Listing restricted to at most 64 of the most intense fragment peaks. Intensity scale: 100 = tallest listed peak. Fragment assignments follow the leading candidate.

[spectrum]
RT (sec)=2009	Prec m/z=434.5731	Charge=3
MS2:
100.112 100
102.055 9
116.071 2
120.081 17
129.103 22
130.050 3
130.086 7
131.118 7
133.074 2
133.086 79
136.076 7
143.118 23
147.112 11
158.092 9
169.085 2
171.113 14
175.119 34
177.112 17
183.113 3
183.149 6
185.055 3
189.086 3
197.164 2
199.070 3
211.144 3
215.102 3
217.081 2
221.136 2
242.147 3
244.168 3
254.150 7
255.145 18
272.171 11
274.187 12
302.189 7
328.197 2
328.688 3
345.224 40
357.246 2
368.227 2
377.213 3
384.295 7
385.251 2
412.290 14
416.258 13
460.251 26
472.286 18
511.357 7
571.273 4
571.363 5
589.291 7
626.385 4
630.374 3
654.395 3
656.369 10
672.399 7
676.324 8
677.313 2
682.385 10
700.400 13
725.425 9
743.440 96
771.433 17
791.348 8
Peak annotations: {"y(1) +R": 175.119, "y(3) +GI": 345.224, "y(4) +D": 460.251, "y(5) +E": 589.291, "y(6) +S": 676.324, "y(7) +D": 791.348, "b(4)": 412.290, "b(5) +V": 511.357, "b(6) +D": 626.385, "y(1)-NH3": 158.092, "y(3)-NH3": 328.197, "a(4)": 384.295, "immonium E": 102.055}
Proposed peptides:
1. KLGLVDSEDGIR 99%
Elemental formula: C55H96N16O20
Monoisotopic mass: 1300.6987 Da
Mass error: -0.9 ppm
Bonds covered: 7 of 11
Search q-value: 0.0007
Protein match: Uncharacterized protein (PHATRDRAFT_48972, B7G927)
Observed mass: 1300.697 Da
Order not shown by the fragments: K1-L4, G10-I11

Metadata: The sample material stems from Phaeodactylum tricornutum. Sample conditions: strain: Pt1 CCMP2561; material: cells; time: 7 days. For digestion, trypsin was used. Tandem mass spectra were obtained on Q Exactive HF by means of HCD fragmentation.